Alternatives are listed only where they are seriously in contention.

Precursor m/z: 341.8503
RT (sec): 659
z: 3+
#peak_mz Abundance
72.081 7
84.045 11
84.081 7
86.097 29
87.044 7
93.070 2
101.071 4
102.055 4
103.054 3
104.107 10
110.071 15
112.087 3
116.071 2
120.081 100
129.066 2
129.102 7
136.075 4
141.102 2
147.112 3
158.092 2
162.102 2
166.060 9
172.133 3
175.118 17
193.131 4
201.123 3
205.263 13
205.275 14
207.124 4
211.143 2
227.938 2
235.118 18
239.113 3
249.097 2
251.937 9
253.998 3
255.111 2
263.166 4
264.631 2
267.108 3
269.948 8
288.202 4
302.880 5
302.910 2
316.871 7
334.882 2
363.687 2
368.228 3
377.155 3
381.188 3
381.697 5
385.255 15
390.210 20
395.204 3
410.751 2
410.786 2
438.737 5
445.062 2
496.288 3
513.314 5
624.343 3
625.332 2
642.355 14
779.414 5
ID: FPHEQPLR - 0.99
PTMs: none | Molecular formula: C47H70N14O12 | Error: -0.7 ppm | Source protein: Large ribosomal subunit protein mL38 (Mrpl38, Q8K2M0) | Taxon: Mus musculus | Order not shown by the fragments: none
Ion assignments: imm(E-H2O) at 84.045; imm(L/I) at 86.097; imm(Q) at 101.071; imm(E) at 102.055; imm(H) at 110.071; imm(R-NH3) at 112.087; imm(F) at 120.081; y1-NH3 at 158.092; y1 at 175.118; y3 2+ at 193.131; internal-PH-CO at 207.124; internal-PL at 211.143; internal-PH at 235.118; internal-HE-CO at 239.113; internal-HE-H2O at 249.097; internal-HE at 267.108; y2 at 288.202; y3-NH3 at 368.228; y6-NH3 2+ at 381.697; y3 at 385.255; y6 2+ at 390.210; y7 2+ at 438.737; y4-NH3 at 496.288; y4 at 513.314; y5-H2O at 624.343; y5-NH3 at 625.332; y5 at 642.355; y6 at 779.414

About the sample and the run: In terms of species, the sample is from Mus musculus. Sample conditions: genotype: wild type; treatment: IgG control pull-down. The protease here was trypsin. Tandem mass spectra were obtained on Q Exactive by means of HCD fragmentation.